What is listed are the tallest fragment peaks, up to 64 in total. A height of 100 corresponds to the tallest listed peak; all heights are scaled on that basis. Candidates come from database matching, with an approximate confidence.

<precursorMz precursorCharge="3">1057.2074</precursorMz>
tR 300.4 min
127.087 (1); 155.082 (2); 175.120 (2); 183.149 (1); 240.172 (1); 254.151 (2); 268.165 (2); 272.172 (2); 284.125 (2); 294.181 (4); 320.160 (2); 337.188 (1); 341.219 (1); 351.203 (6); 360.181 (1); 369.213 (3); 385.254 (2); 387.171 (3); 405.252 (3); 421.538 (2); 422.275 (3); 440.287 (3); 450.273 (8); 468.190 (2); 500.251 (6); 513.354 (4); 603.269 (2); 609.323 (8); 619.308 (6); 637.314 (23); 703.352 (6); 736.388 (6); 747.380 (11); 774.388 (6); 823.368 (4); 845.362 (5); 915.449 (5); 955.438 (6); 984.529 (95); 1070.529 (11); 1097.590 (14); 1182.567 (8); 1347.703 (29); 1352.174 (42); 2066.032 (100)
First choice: GPLTVPSMALHPEDTYLSYLPLAHVYER
Probability correct: 90%
Modified residues: none; Chemical formula: C146H221N35O42S; Calculated mass: 3168.5954 Da; Share of listed intensity explained: 77%; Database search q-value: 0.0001; Source protein: Long-chain fatty acid CoA ligase, putative (BN1205_103635, V4YTZ2); Order not fixed by the main ion series: G1-P2, V5-H11, P12-L17, S18-Y19, P21-L22, H24-V25, Y26-E27
Peak annotations:
  2066.032 y17
  984.529 y8
  1352.174 b25^2
  1347.703 y11
  637.314 internal-PSMALH
  1097.590 y9
  450.273 b5-H2O
  351.203 b4-H2O
  703.352 y5
  774.388 y6
  500.251 internal-PSMAL
  369.213 b4
  387.171 internal-PSMA
  268.165 b3
  155.082 b2
  175.120 y1
  341.219 a4
  240.172 a3
  127.087 a2

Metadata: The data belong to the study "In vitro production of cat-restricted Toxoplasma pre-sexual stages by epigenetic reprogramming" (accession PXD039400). The study covers Homo sapiens and Toxoplasma gondii RH. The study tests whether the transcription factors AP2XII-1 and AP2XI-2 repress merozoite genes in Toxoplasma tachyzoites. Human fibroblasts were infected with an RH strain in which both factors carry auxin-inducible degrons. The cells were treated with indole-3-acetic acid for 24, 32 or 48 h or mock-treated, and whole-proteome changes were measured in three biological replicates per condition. Conditions of this sample: strain: RH AP2XII-1 mAID / AP2XI-2 mAID; material: infected human foreskin fibroblast cells; genotype: AP2XII-1 and AP2XI-2 conditional double knockdown (auxin-inducible degron); treatment: indole-3-acetic acid (AP2 depletion); time: 48 h; medium: DMEM with 10% fetal bovine serum. Proteins were subjected to digestion with trypsin. Mass spectrometer used: Q Exactive HF.